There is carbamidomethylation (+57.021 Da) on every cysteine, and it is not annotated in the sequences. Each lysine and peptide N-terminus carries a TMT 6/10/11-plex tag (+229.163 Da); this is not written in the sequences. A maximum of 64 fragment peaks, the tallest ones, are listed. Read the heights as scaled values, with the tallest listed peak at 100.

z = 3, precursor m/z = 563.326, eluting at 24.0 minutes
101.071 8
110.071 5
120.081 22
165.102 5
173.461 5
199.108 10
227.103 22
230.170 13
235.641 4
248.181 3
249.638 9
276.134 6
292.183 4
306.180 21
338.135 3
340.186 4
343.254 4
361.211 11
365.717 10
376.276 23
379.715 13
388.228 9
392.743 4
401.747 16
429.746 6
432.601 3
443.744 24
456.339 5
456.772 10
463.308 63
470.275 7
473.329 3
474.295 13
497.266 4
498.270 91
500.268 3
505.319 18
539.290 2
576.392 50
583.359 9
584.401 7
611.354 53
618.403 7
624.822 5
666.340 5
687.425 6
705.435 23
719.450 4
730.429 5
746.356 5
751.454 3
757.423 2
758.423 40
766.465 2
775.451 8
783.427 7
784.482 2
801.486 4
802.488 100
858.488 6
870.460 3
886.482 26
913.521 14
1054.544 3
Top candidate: MHIFQPEISK, 99%
Modified residues: only the fixed ones
Calculated mass: 1686.9533 Da
Bonds covered: 9 of 9
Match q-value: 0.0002
Marked peaks:
101.071 8 Imm-Q
110.071 5 Imm-H
120.081 22 Imm-F
165.102 5 n/a
173.461 5 n/a
199.108 10 internal-PE-CO
227.103 22 internal-PE
230.170 13 whole tag
235.641 4 n/a
248.181 3 n/a
249.638 9 b(2)++
276.134 6 internal-FQ
292.183 4 n/a
306.180 21 b(3)++
338.135 3 n/a
340.186 4 internal-PEI
343.254 4 n/a
361.211 11 b(1)
365.717 10 n/a
376.276 23 y(1)
379.715 13 b(4)++
388.228 9 n/a
392.743 4 y(5)-H2O++
401.747 16 y(5)++
429.746 6 n/a
432.601 3 n/a
443.744 24 b(5)++
456.339 5 n/a
456.772 10 y(6)-H2O++
463.308 63 y(2)
470.275 7 a(2)
473.329 3 n/a
474.295 13 n/a
497.266 4 n/a
498.270 91 b(2)
500.268 3 n/a
505.319 18 n/a
539.290 2 n/a
576.392 50 y(3)
583.359 9 a(3)
584.401 7 n/a
611.354 53 b(3)
618.403 7 n/a
624.822 5 n/a
666.340 5 n/a
687.425 6 y(4)-H2O
705.435 23 y(4)
719.450 4 n/a
730.429 5 a(4)
746.356 5 n/a
751.454 3 n/a
757.423 2 n/a
758.423 40 b(4)
766.465 2 n/a
775.451 8 n/a
783.427 7 n/a
784.482 2 y(5)-H2O
801.486 4 n/a
802.488 100 y(5)
858.488 6 a(5)
870.460 3 n/a
886.482 26 b(5)
913.521 14 y(6)-NH3
1054.544 3 n/a

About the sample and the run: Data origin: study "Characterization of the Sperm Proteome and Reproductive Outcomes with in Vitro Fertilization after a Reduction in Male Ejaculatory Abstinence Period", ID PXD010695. Sample: Homo sapiens. Sample details: material: sperm from semen; clinical group: normal. Digestion was done with trypsin. Measured on Orbitrap Fusion (HCD).